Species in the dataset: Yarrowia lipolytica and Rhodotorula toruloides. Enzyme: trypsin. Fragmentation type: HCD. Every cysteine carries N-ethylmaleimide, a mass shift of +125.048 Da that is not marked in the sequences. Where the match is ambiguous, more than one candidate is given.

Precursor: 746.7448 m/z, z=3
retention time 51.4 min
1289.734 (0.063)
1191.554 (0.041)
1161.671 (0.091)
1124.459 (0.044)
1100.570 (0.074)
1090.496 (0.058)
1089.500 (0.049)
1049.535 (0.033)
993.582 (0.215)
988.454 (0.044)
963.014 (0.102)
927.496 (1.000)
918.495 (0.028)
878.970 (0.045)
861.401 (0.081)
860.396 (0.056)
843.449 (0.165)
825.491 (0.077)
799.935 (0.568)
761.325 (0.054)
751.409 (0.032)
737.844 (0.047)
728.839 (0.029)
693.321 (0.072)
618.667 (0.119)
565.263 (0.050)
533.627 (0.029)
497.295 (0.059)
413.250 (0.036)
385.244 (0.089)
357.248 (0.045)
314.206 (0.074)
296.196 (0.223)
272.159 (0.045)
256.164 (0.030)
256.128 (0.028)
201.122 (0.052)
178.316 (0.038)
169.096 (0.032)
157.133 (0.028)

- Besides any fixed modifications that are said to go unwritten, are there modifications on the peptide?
  No, none.

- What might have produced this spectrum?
  #1 LSLAPASPPDQPAPAPSGRPALK [0.99]

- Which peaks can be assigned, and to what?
  - internal-AP, 169.10
- b2, 201.12
- internal-PAS, 256.13
- internal-SLA, 272.16
- b3-H2O, 296.20
- b3, 314.21
- a4, 357.25
- b4, 385.24
- y8(2+), 413.25
- y10(2+), 497.30
- internal-PASPPD, 565.26
- y15(2+), 751.41
- y16(2+), 799.94
- y8, 825.49
- y17(2+), 843.45
- y18(2+), 878.97
- y19-H2O(2+), 918.50
- y19(2+), 927.50
- y20(2+), 963.01
- y10, 993.58
- y12, 1161.67
- y13, 1289.73
Probably mixed in: LGMTTQVCSAAER (2+, m/z 746.35): y6 761.33, y7 860.40, y8 988.45, y9 1089.50